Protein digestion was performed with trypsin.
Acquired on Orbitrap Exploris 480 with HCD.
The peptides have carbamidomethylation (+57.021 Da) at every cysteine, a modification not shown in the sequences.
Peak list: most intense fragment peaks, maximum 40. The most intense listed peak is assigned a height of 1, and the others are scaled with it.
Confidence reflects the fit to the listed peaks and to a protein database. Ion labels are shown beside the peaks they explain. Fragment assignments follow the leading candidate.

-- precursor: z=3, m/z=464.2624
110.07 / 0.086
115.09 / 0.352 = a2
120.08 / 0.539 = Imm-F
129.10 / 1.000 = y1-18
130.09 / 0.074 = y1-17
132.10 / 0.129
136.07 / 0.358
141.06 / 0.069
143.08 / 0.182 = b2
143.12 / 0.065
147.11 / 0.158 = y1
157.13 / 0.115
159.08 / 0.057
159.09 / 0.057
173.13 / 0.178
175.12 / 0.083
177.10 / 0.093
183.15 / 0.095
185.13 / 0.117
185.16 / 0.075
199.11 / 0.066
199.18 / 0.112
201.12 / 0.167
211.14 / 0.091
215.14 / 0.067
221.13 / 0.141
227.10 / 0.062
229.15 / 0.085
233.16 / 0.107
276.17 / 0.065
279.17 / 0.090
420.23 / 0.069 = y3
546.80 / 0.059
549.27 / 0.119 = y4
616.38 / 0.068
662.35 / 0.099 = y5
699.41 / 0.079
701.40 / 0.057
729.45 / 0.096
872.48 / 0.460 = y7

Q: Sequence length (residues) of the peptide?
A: 12 amino acid residues.

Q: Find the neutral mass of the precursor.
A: 1389.765 Da, obtained as 3 × (m/z − 1.00728).

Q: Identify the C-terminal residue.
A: That is lysine (K).

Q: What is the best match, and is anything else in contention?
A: AATFKPLIECLK [secure, 99%]

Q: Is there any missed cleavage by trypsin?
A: No missed cleavages.